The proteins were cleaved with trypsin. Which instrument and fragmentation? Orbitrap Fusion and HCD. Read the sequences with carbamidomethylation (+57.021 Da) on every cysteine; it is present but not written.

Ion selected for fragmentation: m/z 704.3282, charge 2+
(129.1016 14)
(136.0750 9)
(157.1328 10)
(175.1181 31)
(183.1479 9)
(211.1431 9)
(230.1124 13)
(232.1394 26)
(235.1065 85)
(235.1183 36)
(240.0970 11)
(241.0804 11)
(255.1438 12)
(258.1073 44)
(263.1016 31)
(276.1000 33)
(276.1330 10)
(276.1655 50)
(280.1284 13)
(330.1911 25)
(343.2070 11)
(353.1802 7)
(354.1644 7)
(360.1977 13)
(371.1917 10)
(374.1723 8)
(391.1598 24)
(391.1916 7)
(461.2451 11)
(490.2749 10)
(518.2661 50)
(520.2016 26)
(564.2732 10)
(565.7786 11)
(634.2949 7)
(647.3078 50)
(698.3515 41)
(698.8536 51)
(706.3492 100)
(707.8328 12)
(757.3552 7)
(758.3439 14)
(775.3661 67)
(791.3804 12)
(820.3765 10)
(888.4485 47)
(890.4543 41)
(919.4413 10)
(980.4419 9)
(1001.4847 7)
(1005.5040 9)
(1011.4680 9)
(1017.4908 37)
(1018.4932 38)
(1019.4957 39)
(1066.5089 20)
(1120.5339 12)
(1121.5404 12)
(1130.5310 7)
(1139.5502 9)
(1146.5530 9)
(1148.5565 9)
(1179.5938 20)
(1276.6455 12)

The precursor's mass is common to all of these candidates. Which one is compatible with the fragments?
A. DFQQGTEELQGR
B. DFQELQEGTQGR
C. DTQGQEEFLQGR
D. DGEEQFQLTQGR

B fits best.

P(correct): 99%
Fragment matches:
y1+: 175.1181
y2+: 232.1394
y3+: 360.1977
y4+: 461.2451
y5+: 518.2661
y6+: 647.3078
y7+: 775.3661
y8+: 888.4485
y9+: 1017.4908
b2+: 263.1016
b3+: 391.1598
b4+: 520.2016
y7-H2O+: 757.3552
y7-NH3+: 758.3439
y10-H2O++: 564.2732
a2+: 235.1065
QEL-H2O internal: 353.1802
QEL internal: 371.1917
y9+ M+1: 1018.4932
y9+ M+2: 1019.4957